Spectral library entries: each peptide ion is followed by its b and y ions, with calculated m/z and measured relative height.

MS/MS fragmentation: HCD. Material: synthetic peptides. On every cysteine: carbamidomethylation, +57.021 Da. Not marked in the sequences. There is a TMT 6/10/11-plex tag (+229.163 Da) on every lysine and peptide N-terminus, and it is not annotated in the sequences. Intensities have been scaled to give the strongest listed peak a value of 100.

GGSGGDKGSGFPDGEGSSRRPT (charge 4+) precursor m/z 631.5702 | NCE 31
217.118	2	y2
380.707	27	y7++
473.739	100	y9++
509.290	2	b7++
537.801	2	b8++
579.779	2	y11++
581.317	2	b9++
609.828	13	b10++
621.989	33	y16+++
660.315	16	b6
683.362	22	b11++
769.721	2	b20+++
789.402	62	b13++
882.434	7	b15++

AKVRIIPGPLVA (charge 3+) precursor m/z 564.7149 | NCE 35
189.123	13	y2
457.321	2	b4++
513.863	2	b5++
570.405	9	b6++
618.931	2	b7++
647.442	100	b8++
695.969	12	b9++
696.469	8	y11++
752.511	59	b10++
802.045	1	b11++

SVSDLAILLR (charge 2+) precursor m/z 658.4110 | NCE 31
175.119	49	y1
288.203	4	y2
317.202	19	b1
401.287	4	y3
416.271	11	b2
503.303	6	b3
514.371	4	y4
585.408	6	y5
618.330	100	b4
698.492	95	y6
731.414	20	b5
802.451	85	b6
813.519	8	y7
900.551	30	y8
915.535	76	b7
999.620	27	y9
1028.619	51	b8
1141.703	26	b9

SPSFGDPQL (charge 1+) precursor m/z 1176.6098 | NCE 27
317.202	7	b1
357.213	5	y3
501.287	3	b3
648.355	5	b4
705.377	3	b5
820.404	100	b6
860.415	16	y8
1045.515	5	b8

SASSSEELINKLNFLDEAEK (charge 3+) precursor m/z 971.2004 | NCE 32
317.202	31	b1
376.276	89	y1
388.239	30	b2
475.271	16	b3
505.318	25	y2
562.303	15	b4
576.355	48	y3
649.335	8	b5
705.398	100	y4
778.378	24	b6
802.948	99	b11++
820.425	53	y5
832.985	22	y10++
859.490	88	b12++
890.006	38	y11++
907.421	38	b7
916.512	70	b13++
933.509	36	y6
946.548	27	y12++
990.046	45	b14++
1003.090	23	y13++
1020.505	25	b8
1046.588	28	b15++
1067.612	11	y14++
1080.578	26	y7
1104.102	78	b16++
1132.133	4	y15++
1133.589	20	b9
1168.623	23	b17++
1175.649	5	y16++
1194.620	36	y8
1204.141	11	b18++
1219.165	13	y17++
1247.632	5	b10
1262.681	11	y18++
1268.663	18	b19++
1298.200	8	y19++
1307.704	19	y9

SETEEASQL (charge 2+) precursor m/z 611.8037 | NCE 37
132.102	7	y1
260.160	7	y2
317.202	6	b1
347.193	2	y3
446.245	16	b2
547.292	29	b3
676.335	70	b4
805.378	100	b5
876.415	44	b6
963.447	14	b7

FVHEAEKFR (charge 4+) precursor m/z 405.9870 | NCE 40
175.119	22	y1
307.187	8	b3++
322.187	5	y2
340.226	6	y3++
371.708	6	b4++
377.239	100	b1
382.547	2	y7+++
404.748	3	y4++
407.226	2	b5++
440.266	18	y5++
476.307	61	b2
504.787	17	y6++
573.317	4	y7++
613.366	4	b3
650.377	2	b7++
879.525	1	y5
1008.568	1	y6

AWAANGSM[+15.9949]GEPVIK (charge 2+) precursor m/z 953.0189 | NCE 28
301.207	37	b1
376.276	85	y1
487.287	31	b2
489.360	37	y2
558.324	34	b3
629.361	31	b4
685.481	100	y4
743.404	19	b5
800.425	10	b6
802.919	4	y13++
814.524	5	y5
871.545	16	y6
887.457	10	b7
1034.493	9	b8
1091.514	4	b9
1162.634	11	y9
1220.557	32	b10
1276.677	9	y10
1347.714	9	y11
1416.678	5	b12
1418.751	10	y12
1529.762	10	b13
1604.830	5	y13

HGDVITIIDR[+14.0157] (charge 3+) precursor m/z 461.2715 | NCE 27
189.135	16	y1
265.668	4	y4++
270.142	30	b3++
304.162	10	y2
316.192	3	y5++
319.677	40	b4++
367.229	2	b1
372.734	1	y6++
376.219	8	b5++
417.246	55	y3
424.251	2	b2
426.742	12	b6++
530.330	44	y4
539.278	43	b3
631.377	100	y5
638.346	84	b4
744.461	10	y6
751.430	13	b5
843.530	1	y7
852.478	4	b6